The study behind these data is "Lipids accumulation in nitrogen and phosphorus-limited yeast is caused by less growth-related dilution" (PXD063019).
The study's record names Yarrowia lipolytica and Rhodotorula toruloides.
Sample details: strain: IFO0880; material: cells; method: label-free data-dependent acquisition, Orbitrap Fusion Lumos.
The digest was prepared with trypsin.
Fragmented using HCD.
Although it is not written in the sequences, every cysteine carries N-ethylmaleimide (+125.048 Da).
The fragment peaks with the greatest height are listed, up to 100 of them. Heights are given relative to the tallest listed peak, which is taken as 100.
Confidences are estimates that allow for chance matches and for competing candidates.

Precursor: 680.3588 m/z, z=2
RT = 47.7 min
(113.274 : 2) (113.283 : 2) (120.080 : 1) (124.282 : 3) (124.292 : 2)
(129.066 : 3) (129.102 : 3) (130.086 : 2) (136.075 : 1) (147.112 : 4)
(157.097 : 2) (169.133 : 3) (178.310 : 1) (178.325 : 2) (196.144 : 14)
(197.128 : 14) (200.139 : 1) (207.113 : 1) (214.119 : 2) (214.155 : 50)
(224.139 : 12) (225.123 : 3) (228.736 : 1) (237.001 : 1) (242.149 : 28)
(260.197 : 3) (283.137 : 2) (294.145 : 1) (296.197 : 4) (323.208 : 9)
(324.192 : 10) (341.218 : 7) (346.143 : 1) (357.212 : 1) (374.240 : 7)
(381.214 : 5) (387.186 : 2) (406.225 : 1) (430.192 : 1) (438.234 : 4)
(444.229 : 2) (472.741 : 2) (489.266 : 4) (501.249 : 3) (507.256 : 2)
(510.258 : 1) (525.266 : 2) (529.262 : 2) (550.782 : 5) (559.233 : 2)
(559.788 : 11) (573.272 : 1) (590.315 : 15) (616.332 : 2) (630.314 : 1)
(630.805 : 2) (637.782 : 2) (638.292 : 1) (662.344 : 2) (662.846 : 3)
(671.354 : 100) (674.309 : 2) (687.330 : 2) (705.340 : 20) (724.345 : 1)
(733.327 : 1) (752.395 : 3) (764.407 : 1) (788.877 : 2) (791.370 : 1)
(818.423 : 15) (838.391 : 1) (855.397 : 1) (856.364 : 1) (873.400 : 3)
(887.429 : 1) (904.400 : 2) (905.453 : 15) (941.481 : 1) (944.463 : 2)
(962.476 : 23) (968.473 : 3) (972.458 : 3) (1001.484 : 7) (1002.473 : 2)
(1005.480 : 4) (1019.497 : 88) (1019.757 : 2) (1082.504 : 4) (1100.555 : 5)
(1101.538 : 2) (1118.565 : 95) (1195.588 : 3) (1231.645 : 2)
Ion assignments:
147.112,y1
260.197,y2
374.240,y3
489.266,y4
590.315,y5
705.340,y6
818.423,y7
905.453,y8
962.476,y9
1019.497,y10
510.258,y10^2
1118.565,y11
559.788,y11^2
1231.645,y12
616.332,y12^2
242.149,b2
341.218,b3
129.102,y1-18
130.086,y1-17
357.212,y3-17
687.330,y6-18
444.229,y8-18^2
944.463,y9-18
472.741,y9-18^2
1001.484,y10-18
1002.473,y10-17
501.249,y10-18^2
1100.555,y11-18
1101.538,y11-17
550.782,y11-18^2
224.139,b2-18
225.123,b2-17
323.208,b3-18
324.192,b3-17
381.214,b4-17
438.234,b5-17
525.266,b6-17
752.395,b8-18
968.473,b10-18
1082.504,b11-18
1195.588,b12-18
214.155,a2
671.354,prec-18^2
157.097,int(VG)
214.119,int(VGG)
Potential peptides: {"QIVGGSLDTDNLK": "high, 99%"}
Mods: none; Share of listed intensity explained: 84%; Observed mass: 1358.703 Da; Stretches of unproven order: none